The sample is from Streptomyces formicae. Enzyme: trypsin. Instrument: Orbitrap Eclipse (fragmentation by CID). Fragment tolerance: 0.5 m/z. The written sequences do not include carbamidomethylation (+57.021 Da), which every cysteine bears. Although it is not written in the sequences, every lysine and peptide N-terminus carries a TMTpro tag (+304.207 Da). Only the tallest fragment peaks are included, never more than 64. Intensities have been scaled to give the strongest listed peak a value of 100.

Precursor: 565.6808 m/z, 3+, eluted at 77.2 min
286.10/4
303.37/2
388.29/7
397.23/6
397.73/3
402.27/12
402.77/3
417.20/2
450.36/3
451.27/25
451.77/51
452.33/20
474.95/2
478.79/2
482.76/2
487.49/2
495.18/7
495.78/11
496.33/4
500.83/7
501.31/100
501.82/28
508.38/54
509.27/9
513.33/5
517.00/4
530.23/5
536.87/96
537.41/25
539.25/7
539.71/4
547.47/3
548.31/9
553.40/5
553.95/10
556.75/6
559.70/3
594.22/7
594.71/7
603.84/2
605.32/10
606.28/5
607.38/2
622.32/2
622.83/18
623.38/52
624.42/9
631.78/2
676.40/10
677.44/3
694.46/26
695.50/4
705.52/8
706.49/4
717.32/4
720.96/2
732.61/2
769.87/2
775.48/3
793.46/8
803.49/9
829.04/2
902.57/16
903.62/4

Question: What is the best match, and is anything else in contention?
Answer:
#1 LGGSLAVVADGK - high

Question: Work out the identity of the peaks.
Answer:
ion	m/z
y1	451.27
y2	508.38
y3	623.38
y4	694.46
y5	793.46
b5	732.61
b6	803.49
b6²⁺	402.27
b7	902.57
b7²⁺	451.77
b8²⁺	501.31
b9²⁺	536.87
b11²⁺	622.83
y3-H2O	605.32
y4-H2O	676.40
y2 iso1	509.27
y3-H2O iso1	606.28
y3 iso1	624.42
y4 iso1	695.50
b7 iso1	903.62